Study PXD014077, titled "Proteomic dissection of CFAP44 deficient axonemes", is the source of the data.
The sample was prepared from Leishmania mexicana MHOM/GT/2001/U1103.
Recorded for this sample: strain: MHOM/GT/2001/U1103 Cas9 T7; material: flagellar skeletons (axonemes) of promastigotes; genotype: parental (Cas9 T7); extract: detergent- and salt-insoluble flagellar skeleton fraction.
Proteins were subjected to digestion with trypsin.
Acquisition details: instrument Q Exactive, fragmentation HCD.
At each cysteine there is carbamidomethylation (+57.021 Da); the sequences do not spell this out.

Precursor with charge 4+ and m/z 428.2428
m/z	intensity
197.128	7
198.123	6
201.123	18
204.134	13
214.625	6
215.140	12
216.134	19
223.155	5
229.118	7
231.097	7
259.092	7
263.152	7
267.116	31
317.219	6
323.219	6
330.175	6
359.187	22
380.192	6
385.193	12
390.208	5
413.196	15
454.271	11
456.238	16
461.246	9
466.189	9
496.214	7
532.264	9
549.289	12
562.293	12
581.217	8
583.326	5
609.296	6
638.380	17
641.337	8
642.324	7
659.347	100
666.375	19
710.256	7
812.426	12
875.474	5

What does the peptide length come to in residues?
It contains 16 residues.

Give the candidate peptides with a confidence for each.
AMRPPLVASKPTASQR [almost certain]

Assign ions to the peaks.
- y(6), 659.347
- b(3), 359.187
- internal SK, 216.134
- b(6), 666.375
- a(6), 638.380
- b(4), 456.238
- y(5), 562.293
- y(4), 461.246
- y(6)-H2O, 641.337
- y(7)+++, 263.152
- y(6)-NH3, 642.324
- y(6)++, 330.175
- internal SK-H2O, 198.123
- y(3), 390.208

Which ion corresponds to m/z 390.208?
The ion y(3) accounts for m/z 390.208: the last 3 residues (SQR), charge 1+.

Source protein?
Uncharacterized protein (LMXM_32_2440, E9B483), residues 390 to 405.